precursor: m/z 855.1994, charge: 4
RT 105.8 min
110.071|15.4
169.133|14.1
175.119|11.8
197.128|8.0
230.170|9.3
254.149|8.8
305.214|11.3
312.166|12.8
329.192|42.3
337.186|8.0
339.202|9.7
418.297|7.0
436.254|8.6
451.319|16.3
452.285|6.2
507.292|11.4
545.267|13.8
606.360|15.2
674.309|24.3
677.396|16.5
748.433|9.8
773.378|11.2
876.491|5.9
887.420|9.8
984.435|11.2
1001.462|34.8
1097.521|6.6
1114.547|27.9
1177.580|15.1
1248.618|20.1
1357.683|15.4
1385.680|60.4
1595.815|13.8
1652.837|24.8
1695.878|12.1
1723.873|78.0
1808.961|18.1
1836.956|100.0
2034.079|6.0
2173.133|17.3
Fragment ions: immonium H at 110.071; int. PV-28 at 169.133; y(1) at 175.119; int. PV at 197.128; int. PVG at 254.149; tag ion at 305.214; y(3)-17 at 312.166; y(3) at 329.192; int. PLGA at 339.202; b(1) at 436.254; int. PLGAL at 452.285; b(2) at 507.292; y(5) at 545.267; b(3) at 606.360; y(6) at 674.309; b(4) at 677.396; b(5) at 748.433; y(7) at 773.378; b(6) at 876.491; y(8) at 887.420; y(9)-17 at 984.435; y(9) at 1001.462; y(10)-17 at 1097.521; y(10) at 1114.547; b(9) at 1177.580; b(10) at 1248.618; a(11) at 1357.683; b(11) at 1385.680; b(13) at 1595.815; b(14) at 1652.837; a(15) at 1695.878; b(15) at 1723.873; a(16) at 1808.961; b(16) at 1836.956; b(20)-18 at 2173.133
Shortlist:
1. (tmtpro)-MAVAAQEGDAHPLGALPVGTLINNVESEPGR (secure)
Formula: C141[13C]7H242N40[15N]2O48S
Cleavages seen: 21 of 30
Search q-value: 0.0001
Protein: Large ribosomal subunit protein uL2m (Mrpl2, Q9D773)
Organism: Mus musculus
Precursor neutral mass: 3416.768 Da
Residues whose order the peaks leave open: E7-D9, P12-L13, P17-L21, S27-E28, P29-G30

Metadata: In terms of species, the sample is from Mus musculus. Experimental condition: material: chondrocytes; extract: total protein (unenriched); fraction: 04. enzyme=trypsin. Instrument for these spectra: Orbitrap Fusion Lumos.